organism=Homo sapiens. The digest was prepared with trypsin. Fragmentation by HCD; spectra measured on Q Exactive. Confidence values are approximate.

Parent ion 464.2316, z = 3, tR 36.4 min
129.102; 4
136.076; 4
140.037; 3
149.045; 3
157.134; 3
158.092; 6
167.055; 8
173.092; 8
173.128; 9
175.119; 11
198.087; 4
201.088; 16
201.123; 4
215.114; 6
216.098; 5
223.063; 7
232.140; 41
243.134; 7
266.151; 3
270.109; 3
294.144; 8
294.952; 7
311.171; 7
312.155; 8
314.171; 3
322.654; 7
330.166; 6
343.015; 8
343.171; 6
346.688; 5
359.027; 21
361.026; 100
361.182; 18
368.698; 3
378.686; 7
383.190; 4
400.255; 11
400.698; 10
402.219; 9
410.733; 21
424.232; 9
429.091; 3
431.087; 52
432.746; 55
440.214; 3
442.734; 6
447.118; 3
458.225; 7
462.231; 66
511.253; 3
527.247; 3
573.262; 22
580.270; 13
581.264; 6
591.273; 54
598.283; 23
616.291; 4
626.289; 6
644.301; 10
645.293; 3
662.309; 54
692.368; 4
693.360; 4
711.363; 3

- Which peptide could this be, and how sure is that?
  QSLEASLAETEGR
Posterior probability: 0.99

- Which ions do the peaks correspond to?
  {"y1-NH3": 158.092, "int EA-CO": 173.092, "int SL-CO": 173.128, "y1": 175.119, "b2-H2O": 198.087, "int EA": 201.088, "int SL": 201.123, "y2-NH3": 215.114, "b2": 216.098, "y2": 232.140, "int LE": 243.134, "b3-H2O": 311.171, "b3-NH3": 312.155, "int LEA": 314.171, "y6-H2O²⁺": 322.654, "int SLE": 330.166, "y3-H2O": 343.171, "y3": 361.182, "b4-H2O": 440.214, "b4": 458.225, "y4": 462.231, "b5-H2O": 511.253, "y5-H2O": 573.262, "y5": 591.273, "b6-H2O": 598.283, "b6": 616.291, "y6-H2O": 644.301, "y6": 662.309, "b7-H2O": 711.363}

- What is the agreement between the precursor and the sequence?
  The calculated value is m/z 464.2318, and the resulting error is -0.4 ppm.

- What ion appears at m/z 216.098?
  It is b2 at m/z 216.098: the first 2 residues (QS), charge 1+.